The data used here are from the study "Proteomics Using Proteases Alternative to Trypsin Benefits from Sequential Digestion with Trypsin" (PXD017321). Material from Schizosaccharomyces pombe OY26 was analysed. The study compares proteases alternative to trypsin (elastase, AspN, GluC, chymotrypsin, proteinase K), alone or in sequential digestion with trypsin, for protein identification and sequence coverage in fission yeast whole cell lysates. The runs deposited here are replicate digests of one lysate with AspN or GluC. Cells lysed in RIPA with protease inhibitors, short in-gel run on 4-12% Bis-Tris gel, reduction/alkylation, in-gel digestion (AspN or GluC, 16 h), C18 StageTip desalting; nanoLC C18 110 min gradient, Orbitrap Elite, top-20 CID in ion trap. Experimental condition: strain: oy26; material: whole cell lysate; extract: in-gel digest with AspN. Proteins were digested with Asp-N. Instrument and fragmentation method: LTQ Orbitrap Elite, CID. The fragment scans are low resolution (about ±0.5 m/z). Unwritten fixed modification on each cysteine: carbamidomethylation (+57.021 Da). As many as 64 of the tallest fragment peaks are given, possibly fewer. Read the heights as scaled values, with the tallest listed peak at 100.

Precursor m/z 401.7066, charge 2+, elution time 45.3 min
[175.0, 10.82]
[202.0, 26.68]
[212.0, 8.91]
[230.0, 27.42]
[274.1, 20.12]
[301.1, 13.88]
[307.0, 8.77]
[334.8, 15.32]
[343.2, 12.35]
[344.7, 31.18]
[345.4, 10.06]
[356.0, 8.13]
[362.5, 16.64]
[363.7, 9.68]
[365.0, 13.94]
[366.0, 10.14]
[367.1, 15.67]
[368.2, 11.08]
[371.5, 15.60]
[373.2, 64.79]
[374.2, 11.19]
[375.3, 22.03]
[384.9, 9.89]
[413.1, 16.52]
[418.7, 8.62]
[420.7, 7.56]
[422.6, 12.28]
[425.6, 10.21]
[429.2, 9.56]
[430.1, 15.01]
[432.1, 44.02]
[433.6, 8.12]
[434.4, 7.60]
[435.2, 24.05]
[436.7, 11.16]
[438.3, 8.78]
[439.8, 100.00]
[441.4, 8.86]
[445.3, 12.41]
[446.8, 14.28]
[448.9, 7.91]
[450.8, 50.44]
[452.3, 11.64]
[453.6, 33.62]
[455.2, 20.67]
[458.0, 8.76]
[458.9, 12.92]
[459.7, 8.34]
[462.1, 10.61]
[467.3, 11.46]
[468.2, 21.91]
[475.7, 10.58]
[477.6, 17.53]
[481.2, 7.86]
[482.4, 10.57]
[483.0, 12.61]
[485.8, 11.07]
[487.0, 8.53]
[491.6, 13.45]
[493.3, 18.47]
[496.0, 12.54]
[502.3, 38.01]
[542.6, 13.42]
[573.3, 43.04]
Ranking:
- DNAEVRV - secure, 99%
Bonds covered: 5 of 6 | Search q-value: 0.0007 | Protein: Probable T-complex protein 1 subunit eta (cct7, P87153) | Protein's organism: Schizosaccharomyces pombe | Observed mass: 801.399 Da | Stretches of unproven order: R6-V7
Labelled peaks:
y3	373.2
y5	573.3
y4	502.3
y6^2+	344.7
b2	230.0
a2	202.0
y2	274.1
b4	430.1
b3	301.1
y3 isotope	374.2